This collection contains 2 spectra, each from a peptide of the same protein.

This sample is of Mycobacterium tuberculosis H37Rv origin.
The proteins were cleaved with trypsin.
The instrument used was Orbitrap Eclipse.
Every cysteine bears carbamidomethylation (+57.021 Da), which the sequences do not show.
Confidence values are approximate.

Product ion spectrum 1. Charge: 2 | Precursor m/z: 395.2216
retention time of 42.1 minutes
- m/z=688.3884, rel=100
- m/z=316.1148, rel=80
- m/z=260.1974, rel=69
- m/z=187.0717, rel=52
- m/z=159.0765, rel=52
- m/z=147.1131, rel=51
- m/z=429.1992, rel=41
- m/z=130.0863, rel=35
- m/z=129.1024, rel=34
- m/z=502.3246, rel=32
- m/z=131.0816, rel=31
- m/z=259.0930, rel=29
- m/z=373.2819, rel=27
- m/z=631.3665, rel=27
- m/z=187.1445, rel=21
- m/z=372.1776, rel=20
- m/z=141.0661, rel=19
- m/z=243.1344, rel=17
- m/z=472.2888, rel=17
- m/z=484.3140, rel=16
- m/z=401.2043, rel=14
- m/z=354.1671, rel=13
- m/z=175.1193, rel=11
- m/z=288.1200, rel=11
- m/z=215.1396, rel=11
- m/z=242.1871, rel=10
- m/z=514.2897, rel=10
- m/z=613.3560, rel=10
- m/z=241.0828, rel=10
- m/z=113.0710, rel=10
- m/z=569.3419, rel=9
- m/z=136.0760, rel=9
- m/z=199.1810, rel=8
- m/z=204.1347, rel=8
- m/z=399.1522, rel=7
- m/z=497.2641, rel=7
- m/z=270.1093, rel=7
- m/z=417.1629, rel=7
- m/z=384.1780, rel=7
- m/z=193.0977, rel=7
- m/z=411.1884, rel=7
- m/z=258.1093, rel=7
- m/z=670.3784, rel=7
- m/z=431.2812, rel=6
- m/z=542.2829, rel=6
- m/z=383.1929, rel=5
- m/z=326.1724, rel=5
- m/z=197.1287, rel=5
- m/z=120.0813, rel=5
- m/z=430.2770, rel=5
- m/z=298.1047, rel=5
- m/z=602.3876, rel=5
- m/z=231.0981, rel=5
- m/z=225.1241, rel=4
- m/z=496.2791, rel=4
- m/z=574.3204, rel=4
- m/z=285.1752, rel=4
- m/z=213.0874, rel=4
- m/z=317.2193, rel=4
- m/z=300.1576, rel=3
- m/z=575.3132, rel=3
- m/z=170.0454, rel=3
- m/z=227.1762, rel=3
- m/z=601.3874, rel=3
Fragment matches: y1 147.1131; y2 260.1974; y3 373.2819; y4 502.3246; y5 631.3665; y6 688.3884; b2 159.0765; b3 288.1200; b4 417.1629; y1-H2O 129.1024; y1-NH3 130.0863; y2-H2O 242.1871; y4-H2O 484.3140; y5-H2O 613.3560; y6-H2O 670.3784; b2-H2O 141.0661; b3-H2O 270.1093; b4-H2O 399.1522; a2 131.0816; int(GE) 187.0717; int(LL-CO) 199.1810; int(EL-CO) 215.1396; int(EL-H2O) 225.1241; int(LL) 227.1762; int(EE-CO) 231.0981; int(EE-H2O) 241.0828; int(EL) 243.1344; int(EE) 259.0930; int(GEE-H2O) 298.1047; int(GEE) 316.1148; int(EEL-H2O) 354.1671; int(EEL) 372.1776; int(GEEL) 429.1992
Proposed sequence: TGEELLK
Estimated confidence: 99%
Lower-ranked matches: none close

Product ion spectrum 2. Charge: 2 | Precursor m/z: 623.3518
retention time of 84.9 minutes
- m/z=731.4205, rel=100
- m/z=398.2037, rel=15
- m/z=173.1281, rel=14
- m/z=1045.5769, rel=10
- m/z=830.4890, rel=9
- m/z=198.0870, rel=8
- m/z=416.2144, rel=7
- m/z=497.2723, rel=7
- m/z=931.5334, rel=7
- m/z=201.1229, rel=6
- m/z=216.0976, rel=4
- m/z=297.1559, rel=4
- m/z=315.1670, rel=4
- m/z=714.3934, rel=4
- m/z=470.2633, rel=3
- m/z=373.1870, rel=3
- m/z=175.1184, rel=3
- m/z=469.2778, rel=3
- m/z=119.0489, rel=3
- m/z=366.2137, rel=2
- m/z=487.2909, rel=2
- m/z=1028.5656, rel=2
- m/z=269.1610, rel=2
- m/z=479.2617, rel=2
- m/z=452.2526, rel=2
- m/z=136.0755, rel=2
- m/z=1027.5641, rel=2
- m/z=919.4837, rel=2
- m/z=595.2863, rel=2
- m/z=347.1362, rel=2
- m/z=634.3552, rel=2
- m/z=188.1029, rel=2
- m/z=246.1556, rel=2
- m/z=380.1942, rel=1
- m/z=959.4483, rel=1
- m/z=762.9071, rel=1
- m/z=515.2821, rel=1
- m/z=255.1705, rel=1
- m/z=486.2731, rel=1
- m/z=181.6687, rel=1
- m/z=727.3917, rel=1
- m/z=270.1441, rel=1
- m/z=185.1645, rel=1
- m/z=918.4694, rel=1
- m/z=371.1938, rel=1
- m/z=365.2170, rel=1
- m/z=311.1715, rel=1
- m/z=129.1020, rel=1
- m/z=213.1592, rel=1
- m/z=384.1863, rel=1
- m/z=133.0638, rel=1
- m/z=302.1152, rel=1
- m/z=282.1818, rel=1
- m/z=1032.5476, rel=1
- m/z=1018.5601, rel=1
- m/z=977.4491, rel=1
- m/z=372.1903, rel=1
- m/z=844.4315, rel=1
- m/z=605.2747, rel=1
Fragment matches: y1 175.1184; y2 246.1556; y4 487.2909; y6 731.4205; y6²⁺ 366.2137; y7 830.4890; y8 931.5334; y9 1045.5769; b2 201.1229; b3 315.1670; b4 416.2144; b5 515.2821; y6-NH3 714.3934; y9-H2O 1027.5641; b3-H2O 297.1559; b4-H2O 398.2037; b5-H2O 497.2723; a2 173.1281; int(NT-CO) 188.1029; int(NT-H2O) 198.0870; int(NT) 216.0976; int(PFQ) 373.1870; int(PFQI) 486.2731; y9-H2O M+1 1028.5656
Proposed sequence: SLNTVPFQIAR
Estimated confidence: 99%
Lower-ranked matches: none close

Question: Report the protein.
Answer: Small ribosomal subunit protein uS4 (rpsD, P9WH35).

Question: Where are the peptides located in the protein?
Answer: TGEELLK (81-87), SLNTVPFQIAR (144-154).

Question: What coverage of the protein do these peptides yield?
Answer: They cover 9% of the protein, 18 of its 201 residues.